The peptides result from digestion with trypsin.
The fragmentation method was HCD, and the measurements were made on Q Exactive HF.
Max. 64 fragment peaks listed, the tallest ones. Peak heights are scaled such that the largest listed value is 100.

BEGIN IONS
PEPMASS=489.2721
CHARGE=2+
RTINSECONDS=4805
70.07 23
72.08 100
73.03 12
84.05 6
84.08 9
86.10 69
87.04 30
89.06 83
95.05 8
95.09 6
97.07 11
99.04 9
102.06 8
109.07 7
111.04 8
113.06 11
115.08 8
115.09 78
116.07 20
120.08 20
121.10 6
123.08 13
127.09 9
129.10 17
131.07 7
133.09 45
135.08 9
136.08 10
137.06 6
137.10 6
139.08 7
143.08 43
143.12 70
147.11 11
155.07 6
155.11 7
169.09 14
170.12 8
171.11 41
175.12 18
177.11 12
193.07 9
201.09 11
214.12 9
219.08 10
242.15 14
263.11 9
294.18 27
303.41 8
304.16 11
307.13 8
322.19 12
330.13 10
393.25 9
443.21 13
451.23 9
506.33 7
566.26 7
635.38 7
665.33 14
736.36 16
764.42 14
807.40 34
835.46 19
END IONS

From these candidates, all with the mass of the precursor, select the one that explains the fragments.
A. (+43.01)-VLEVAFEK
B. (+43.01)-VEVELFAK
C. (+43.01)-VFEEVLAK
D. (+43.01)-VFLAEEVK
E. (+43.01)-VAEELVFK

Candidate E. Count of matched b and y ions: 3 for A, 3 for B, 3 for C, 3 for D and 9 for E.

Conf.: 85%
Peak assignments: 147.11: y1; 294.18: y2; 393.25: y3; 506.33: y4; 635.38: y5; 764.42: y6; 835.46: y7; 143.08: b1; 214.12: b2; 129.10: y1-H2O; 115.09: a1; 330.13: int(AEE); 443.21: int(AEEL); 72.08: imm(V); 84.05: imm(E-H2O); 84.08: imm(K-NH3); 86.10: imm(L/I); 102.06: imm(E); 120.08: imm(F)